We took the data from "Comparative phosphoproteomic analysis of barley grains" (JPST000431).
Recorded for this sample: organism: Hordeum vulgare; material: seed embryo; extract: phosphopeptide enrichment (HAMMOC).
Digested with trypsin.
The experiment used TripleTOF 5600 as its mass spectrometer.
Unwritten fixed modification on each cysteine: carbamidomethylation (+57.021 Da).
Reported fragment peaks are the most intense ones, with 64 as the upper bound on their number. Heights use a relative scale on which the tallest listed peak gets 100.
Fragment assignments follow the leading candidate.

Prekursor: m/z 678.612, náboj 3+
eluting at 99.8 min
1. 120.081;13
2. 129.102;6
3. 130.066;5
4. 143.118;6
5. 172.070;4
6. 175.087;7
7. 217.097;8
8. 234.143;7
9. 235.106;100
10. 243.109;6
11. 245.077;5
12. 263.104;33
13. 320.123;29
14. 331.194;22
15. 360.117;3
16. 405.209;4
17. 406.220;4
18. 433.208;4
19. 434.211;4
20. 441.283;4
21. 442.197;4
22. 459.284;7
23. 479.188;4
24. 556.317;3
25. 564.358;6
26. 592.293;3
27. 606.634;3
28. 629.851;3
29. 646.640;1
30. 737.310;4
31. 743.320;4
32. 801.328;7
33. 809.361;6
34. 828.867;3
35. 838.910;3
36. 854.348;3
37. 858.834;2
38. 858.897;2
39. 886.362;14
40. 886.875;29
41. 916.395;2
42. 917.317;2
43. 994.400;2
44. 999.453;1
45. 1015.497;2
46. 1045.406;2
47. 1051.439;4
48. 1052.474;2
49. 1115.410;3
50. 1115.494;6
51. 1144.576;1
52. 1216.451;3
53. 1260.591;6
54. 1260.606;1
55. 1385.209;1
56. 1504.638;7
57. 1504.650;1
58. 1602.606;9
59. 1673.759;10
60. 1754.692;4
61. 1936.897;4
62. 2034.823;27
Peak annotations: {"imm. F": 120.081, "y_1-H2O": 129.102, "y_2": 234.143, "a_2": 235.106, "int(ED)": 245.077, "b_2": 263.104, "b_3": 320.123, "y_3": 331.194, "a_4": 405.209, "b_4": 433.208, "y_4-H2O": 441.283, "y_4": 459.284, "y_5-H2O": 556.317, "y_13++": 801.328, "y_15++": 886.362, "y_9-H3PO4": 1015.497, "y_15-H3PO4": 1673.759, "y_15-NH3": 1754.692}
Top hit: DFGLEDDES[Phospho]DKEDKPSK (0.90)
PTMs: phosphorylation on S9; Calculated monoisotopic mass: 2032.8150 Da; Bond coverage: 6 of 16; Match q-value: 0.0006; Precursor neutral mass: 2032.814 Da; Order not shown by the fragments: D1-F2, E5-D13, S16-K17